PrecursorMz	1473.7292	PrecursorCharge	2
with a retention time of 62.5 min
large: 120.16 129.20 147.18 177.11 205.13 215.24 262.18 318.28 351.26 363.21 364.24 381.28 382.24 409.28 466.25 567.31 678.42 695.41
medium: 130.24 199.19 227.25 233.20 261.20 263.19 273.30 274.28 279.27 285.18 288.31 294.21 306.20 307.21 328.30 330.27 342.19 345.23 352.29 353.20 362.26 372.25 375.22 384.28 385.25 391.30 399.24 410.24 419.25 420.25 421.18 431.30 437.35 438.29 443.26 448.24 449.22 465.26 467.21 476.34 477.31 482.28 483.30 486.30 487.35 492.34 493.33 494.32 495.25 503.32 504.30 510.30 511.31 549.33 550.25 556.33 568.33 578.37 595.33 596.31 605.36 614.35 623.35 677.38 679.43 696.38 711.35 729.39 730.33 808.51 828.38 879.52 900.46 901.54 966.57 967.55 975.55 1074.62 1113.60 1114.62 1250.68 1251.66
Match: GFGFITPEDGSKDVFVHFSAIQTN[Deamidated]GFK (highly likely, 95%)
Formula: C137H196N32O41 | Theoretical neutral mass: 2945.4236 Da | Error: +6.9 ppm | Protein match: Cold shock-like protein CspE (cspE, P0A974) | Neutral mass: 2945.444 Da
Identified fragments: y1 147.18 | y2 294.21 | y3 351.26 | y4 466.25 | y5 567.31 | y6 695.41 | y7 808.51 | y8 879.52 | y9 966.57 | y10 1113.60 | y11 1250.68 | b2 205.13 | b3 262.18 | b4 409.28 | b6 623.35 | y1-18 129.20 | y4-18 448.24 | y4-17 449.22 | y5-18 549.33 | y6-18 677.38 | b4-18 391.30 | b6-18 605.36 | a2 177.11 | a4 381.28 | a5 494.32 | a6 595.33 | Imm-F 120.16 | y3 13C 352.29 | b4 13C 410.24 | y4 13C 467.21 | y5 13C 568.33 | y6 13C 696.38 | y11 13C 1251.66

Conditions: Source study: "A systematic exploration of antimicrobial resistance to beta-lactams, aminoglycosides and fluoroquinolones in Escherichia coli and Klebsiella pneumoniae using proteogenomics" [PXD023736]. Organism of origin: Escherichia coli. Overnight Mueller-Hinton II broth cultures pelleted; lysis in deoxycholate buffer with heat and sonication, reduction, alkylation, acetone precipitation, trypsin digestion; nano-LC C18 90-min gradient, Orbitrap Fusion Lumos DDA, HCD with ion trap MS/MS. Recorded for this sample: material: cell pellet; medium: Mueller-Hinton II broth; time: overnight culture. The protease used was trypsin. The spectra come from Orbitrap Fusion Lumos, and fragmentation was by HCD. Fragment tolerance: 0.5 m/z.